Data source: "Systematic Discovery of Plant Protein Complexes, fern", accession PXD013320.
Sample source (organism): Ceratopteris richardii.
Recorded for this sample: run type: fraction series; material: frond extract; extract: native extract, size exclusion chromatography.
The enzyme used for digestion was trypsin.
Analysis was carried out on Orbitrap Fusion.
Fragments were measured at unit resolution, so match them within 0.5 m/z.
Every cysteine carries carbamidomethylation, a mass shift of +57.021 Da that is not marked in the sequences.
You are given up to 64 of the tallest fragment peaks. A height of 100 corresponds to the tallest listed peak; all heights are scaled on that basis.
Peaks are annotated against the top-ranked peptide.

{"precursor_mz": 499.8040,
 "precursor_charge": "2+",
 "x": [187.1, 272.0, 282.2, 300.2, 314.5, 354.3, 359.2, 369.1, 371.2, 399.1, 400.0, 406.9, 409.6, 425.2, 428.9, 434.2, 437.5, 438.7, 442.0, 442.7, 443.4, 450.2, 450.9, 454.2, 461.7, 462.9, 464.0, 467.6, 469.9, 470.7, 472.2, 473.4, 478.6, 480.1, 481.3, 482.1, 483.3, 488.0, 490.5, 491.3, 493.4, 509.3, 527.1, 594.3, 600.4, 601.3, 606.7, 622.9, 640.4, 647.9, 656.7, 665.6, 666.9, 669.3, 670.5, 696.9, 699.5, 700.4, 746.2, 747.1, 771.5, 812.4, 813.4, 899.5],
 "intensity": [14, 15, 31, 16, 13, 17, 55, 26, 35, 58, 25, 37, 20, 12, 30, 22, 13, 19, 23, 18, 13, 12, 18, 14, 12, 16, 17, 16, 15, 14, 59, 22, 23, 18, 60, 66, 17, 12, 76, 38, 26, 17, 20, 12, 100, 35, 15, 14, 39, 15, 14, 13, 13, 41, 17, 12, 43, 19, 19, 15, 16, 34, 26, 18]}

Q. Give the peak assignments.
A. b2 = 187.1, b3-H2O = 282.2, b3 = 300.2, y3 = 359.2, b4 = 399.1, y7^2 = 406.9, y4-H2O = 454.2, y4 = 472.2, p-H2O^2 = 490.5, b5-H2O = 509.3, y5 = 600.4, y5 isotope = 601.3, b6 = 640.4, y6 = 699.5, y6 isotope = 700.4, y7 = 812.4, y8 = 899.5

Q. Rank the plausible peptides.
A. VSLVQIPSR (prob. 0.99)

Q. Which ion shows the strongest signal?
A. mz=600.4; ion=y5; description=the last 5 residues (QIPSR), charge 1+

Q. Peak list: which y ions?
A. y3, y4, y5, y6, y7 and y8.

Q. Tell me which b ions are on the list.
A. b2, b3, b4 and b6.

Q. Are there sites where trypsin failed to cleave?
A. No, none.